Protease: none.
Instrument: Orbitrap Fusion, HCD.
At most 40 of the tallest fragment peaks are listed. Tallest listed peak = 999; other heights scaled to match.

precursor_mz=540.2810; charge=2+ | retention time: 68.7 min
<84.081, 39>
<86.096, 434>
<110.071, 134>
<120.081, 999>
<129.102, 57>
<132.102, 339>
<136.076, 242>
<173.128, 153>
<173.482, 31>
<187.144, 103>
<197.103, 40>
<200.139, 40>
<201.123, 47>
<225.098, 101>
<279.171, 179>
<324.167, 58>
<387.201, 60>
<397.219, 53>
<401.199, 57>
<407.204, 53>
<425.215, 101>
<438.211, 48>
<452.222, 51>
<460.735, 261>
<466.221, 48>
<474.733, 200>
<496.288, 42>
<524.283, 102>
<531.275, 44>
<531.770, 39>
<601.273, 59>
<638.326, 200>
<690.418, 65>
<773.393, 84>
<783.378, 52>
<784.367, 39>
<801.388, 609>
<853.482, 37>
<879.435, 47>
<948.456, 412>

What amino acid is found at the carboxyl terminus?
L/I (leucine or isoleucine).

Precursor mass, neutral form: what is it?
The m/z less the proton mass (1.00728), all multiplied by 2, is 1078.547 Da.

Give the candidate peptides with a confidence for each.
SISHVNYFL (confidence 0.99)

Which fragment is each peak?
y1 132.10 | y2 279.17 | y7 879.44 | b2 201.12 | b4 425.22 | b5 524.28 | b6 638.33 | b7 801.39 | b7^2+ 401.20 | b8 948.46 | b8^2+ 474.73 | b4-18 407.20 | b7-18 783.38 | b7-17 784.37 | b8-17^2+ 466.22 | a2 173.13 | a4 397.22 | a5 496.29 | a7 773.39 | parent-18^2+ 531.28 | parent-17^2+ 531.77 | SH-28 internal 197.10 | SH internal 225.10 | SHV internal 324.17 | SHVN internal 438.21 | imm L/I 86.10 | imm H 110.07 | imm F 120.08 | imm Y 136.08

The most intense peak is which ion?
The signal at m/z 120.081 is annotated imm F: the immonium ion of phenylalanine.

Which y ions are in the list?
y1, y2 and y7.

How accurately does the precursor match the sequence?
Calculation gives m/z 540.2796, hence an error of +2.5 ppm.